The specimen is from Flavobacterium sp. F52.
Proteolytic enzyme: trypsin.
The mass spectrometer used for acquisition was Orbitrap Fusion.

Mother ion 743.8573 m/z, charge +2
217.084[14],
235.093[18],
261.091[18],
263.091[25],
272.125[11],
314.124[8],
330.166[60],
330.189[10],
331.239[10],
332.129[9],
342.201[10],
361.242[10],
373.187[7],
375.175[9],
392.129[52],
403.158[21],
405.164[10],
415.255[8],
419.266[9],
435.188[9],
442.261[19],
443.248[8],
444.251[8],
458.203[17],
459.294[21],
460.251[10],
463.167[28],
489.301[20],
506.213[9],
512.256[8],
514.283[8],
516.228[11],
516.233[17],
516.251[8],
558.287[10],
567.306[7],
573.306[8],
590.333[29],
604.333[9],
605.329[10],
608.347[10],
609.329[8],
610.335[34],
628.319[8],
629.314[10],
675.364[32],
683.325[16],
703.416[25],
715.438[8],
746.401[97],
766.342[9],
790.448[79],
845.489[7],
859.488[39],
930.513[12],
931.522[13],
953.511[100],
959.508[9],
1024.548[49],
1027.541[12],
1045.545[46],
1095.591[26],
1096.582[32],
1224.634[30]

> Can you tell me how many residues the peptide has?
13 residues in total.

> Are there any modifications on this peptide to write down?
No, none to report.

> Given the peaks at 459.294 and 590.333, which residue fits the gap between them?
The separation is 131.039, consistent with methionine (M) at residue mass 131.040.

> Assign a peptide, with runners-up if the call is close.
MMEAAYSLMQLAK
Confidence: high

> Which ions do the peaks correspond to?
y(3) (331.239), y(4) (459.294), y(5) (590.333), y(6) (703.416), y(7) (790.448), y(8) (953.511), y(9) (1024.548), y(10) (1095.591), y(11) (1224.634), b(2) (263.091), b(3) (392.129), b(4) (463.167), y(4)-NH3 (442.261), y(5)-NH3 (573.306), a(2) (235.093), internal EAA (272.125), internal MEA (332.129), internal LMQ (373.187), internal EAAY (435.188)
Looks chimeric with: SELIDAIAADAGITK [z=2] - b(3) (330.166), y(3) (361.242), b(4) (443.248), y(5) (489.301), y(6) (604.333), b(6) (629.314), y(7) (675.364), y(8) (746.401), y(9) (859.488), y(11) (1045.545)